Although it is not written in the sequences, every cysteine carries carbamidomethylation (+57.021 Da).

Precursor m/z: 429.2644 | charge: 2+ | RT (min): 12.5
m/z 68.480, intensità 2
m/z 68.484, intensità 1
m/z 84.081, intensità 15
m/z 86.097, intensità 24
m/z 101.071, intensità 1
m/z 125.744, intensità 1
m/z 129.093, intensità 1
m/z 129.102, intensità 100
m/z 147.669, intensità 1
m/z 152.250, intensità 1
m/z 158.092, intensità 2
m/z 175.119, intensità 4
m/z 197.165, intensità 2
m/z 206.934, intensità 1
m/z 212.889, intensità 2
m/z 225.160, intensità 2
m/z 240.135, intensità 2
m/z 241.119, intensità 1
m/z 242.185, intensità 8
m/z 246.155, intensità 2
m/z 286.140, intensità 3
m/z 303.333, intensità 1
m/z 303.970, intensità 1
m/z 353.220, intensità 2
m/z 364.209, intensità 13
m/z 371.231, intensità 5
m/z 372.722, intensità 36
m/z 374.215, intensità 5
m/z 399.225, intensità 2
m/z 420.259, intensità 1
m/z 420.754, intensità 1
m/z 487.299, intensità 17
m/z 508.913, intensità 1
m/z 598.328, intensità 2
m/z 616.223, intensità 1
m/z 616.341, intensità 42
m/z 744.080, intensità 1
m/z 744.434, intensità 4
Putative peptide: IKELQAR (50%); else LKELQAR (50%)
Observed mass: 856.514 Da
Fragment ions for the first candidate: 616.341 = y5 | 372.722 = y6 2+ | 86.097 = imm(L/I) | 487.299 = y4 | 84.081 = imm(K-NH3) | 364.209 = y6-NH3 2+ | 242.185 = b2 | 374.215 = y3 | 371.231 = b3 | 175.119 = y1 | 744.434 = y6 | 598.328 = y5-H2O | 225.160 = b2-NH3 | 246.155 = y2 | 353.220 = b3-H2O | 158.092 = y1-NH3 | 420.754 = parent-NH3 2+ | 101.071 = imm(Q) | 420.259 = parent-H2O 2+

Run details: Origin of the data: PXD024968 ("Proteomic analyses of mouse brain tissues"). The material is from Mus musculus. Digestion was done with trypsin. Acquisition: HCD on Q Exactive HF.